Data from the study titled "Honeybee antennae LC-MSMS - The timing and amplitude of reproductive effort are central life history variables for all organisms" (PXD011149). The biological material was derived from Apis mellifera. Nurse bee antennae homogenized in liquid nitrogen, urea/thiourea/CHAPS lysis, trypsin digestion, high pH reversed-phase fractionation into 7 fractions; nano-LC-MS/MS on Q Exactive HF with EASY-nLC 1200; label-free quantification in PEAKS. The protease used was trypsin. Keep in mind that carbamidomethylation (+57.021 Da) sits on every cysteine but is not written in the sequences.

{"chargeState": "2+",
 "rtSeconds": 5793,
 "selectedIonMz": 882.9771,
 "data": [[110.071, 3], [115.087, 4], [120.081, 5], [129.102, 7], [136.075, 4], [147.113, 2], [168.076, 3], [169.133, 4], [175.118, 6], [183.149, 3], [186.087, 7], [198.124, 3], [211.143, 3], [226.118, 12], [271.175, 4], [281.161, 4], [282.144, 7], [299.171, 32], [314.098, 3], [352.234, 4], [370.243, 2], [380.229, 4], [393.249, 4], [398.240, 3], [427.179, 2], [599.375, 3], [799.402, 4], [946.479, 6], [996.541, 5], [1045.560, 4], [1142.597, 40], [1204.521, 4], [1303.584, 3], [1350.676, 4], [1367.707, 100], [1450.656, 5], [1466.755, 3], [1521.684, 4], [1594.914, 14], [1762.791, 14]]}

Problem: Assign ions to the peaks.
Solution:
m/z 1367.707: y11+
m/z 1142.597: y9+
m/z 299.171: b3+
m/z 226.118: PQ internal
m/z 186.087: b2+
m/z 282.144: b3-NH3+
m/z 946.479: y7+
m/z 175.118: y1+
m/z 120.081: imm(F)
m/z 380.229: b4-H2O+
m/z 1350.676: y11-NH3+
m/z 799.402: y6+
m/z 281.161: b3-H2O+
m/z 136.075: imm(Y)
m/z 271.175: a3+
m/z 168.076: b2-H2O+
m/z 398.240: b4+
m/z 198.124: PQ-CO internal
m/z 370.243: a4+

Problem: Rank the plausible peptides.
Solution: QGLVPQPVFSFYLNR (near certain)

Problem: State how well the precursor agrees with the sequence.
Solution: With a calculated m/z of 882.9752, the error comes to +2.1 ppm.

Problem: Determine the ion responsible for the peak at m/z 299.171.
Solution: What appears at m/z 299.171 is b3+, namely the first 3 residues (QGL), charge 1+.